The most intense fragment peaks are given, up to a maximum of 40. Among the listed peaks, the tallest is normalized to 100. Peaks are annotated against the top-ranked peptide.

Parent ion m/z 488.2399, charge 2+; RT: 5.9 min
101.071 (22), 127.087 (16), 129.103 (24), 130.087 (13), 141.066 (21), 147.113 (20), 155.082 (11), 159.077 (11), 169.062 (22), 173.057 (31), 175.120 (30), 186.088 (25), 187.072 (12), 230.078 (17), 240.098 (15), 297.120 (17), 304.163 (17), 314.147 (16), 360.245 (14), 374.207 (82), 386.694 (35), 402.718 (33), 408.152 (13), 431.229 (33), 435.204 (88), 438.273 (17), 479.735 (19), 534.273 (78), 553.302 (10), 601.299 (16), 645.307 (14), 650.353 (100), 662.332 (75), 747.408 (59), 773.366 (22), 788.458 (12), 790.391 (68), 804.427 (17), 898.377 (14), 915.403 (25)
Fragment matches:
y1	175.120
y2	304.163
y3	435.204
y4	534.273
y5	662.332
y6	790.391
b2	186.088
b3	314.147
y5-NH3	645.307
y6-NH3	773.366
y6-H2O^2	386.694
b2-NH3	169.062
b3-NH3	297.120
immonium Q	101.071
Candidates, best first:
* ANQQVMER 99%
Precursor mass error: +5.0 ppm
Protein match: Large ribosomal subunit assembly factor BipA (bipA, A0A8S0W8M9)
Residues: 35-42

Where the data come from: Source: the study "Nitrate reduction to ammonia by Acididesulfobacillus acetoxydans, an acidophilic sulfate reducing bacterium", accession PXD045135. The sample derives from Acididesulfobacillus acetoxydans. Experimental condition: strain: DSM 29876; material: cells; medium: anoxic basal medium with glycerol and yeast extract; time: mid-exponential phase; treatment: sulfate as electron acceptor (20 mM sulfate). The protease here was trypsin. Fragment spectra were generated by HCD and measured on Orbitrap Exploris 480.